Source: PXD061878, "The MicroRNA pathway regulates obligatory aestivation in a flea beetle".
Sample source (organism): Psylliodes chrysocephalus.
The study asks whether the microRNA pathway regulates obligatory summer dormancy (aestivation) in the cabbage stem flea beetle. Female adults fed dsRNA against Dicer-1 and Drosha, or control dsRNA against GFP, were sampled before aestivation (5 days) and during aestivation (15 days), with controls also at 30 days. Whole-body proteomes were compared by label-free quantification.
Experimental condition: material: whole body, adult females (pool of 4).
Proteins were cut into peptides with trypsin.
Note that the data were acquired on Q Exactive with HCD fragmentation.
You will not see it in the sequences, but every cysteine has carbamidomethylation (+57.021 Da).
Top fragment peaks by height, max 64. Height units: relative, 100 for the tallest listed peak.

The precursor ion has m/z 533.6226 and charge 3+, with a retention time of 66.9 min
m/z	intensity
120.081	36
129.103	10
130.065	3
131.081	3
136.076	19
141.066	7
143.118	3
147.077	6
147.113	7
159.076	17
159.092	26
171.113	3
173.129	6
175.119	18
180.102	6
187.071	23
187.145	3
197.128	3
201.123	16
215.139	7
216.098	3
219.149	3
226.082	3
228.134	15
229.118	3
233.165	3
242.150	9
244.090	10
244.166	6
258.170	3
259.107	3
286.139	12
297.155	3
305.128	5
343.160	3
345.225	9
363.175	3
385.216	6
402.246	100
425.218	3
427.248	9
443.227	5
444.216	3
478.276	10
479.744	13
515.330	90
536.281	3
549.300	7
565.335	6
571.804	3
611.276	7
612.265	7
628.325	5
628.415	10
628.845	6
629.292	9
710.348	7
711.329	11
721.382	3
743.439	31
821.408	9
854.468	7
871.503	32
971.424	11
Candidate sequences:
#1 GEVQNTVQDILGGLR (prob. 0.99)
Modified residues: none; Precursor mass error: +2.2 ppm; Intensity explained: 64%; Bond coverage: 10 of 14; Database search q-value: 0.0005; Protein: GMP reductase (PSYICH_LOCUS10874, A0A9P0GF75); Species: Psylliodes chrysocephalus; Measured neutral mass: 1597.846 Da
Peak assignments: int LG-CO 143.12 | a2 159.08 | int LG 171.11 | int TV-CO 173.13 | y1 175.12 | b2 187.07 | int TV 201.12 | int NT 216.10 | int VQ 228.13 | int EV 229.12 | y5++ 258.17 | b3 286.14 | int VQD 343.16 | y3 345.23 | y4-NH3 385.22 | y4 402.25 | y8-H2O++ 427.25 | int VQNT 443.23 | y5 515.33 | b6-H2O 611.28 | b6-NH3 612.27 | y6 628.42 | b6 629.29 | b7-H2O 710.35 | b7-NH3 711.33 | y7 743.44 | y8-NH3 854.47 | y8 871.50